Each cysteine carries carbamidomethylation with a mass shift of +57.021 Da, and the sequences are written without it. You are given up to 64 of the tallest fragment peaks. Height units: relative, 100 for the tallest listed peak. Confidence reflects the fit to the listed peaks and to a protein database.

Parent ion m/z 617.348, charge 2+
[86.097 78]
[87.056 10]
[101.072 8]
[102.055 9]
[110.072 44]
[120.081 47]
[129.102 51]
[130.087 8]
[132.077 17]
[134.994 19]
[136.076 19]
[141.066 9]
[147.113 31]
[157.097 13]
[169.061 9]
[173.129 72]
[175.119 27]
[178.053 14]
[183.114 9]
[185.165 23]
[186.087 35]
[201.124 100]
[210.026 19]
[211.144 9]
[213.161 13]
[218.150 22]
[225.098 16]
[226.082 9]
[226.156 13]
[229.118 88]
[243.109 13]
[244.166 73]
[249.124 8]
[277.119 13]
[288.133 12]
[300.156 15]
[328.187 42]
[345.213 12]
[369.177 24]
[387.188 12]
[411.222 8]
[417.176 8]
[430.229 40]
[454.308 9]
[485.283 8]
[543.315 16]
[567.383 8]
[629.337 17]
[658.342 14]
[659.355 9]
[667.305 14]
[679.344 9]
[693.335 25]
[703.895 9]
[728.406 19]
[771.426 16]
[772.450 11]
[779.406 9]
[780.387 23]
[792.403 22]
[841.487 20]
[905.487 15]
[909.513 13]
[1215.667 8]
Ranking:
1. HSDLVDLPLPK	99%
PTMs: none
Molecular formula: C56H92N14O17
Backbone bonds with an ion: 5 of 10
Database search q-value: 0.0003
Protein match: Anthranilate phosphoribosyltransferase (TRP4, P07285)
Fragment annotation:
86.097,imm(L/I)
110.072,imm(H)
129.102,y1-H2O
130.087,y1-NH3
147.113,y1
225.098,b2
226.156,y2-H2O
244.166,y2
328.187,DLV internal
567.383,y5
667.305,b6
780.387,b7

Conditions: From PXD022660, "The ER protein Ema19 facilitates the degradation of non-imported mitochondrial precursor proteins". The study covers Chlamydomonas reinhardtii and Saccharomyces cerevisiae. Conditions of this sample: material: cell lysate; medium: full medium with 2% glucose; extract: GFP-Trap co-immunoprecipitation, on-bead tryptic digest. Digestion was done with trypsin. Instrument for these spectra: Q Exactive HF. Multiply charged fragments may be listed at their singly charged m/z, since the data were charge-deconvoluted.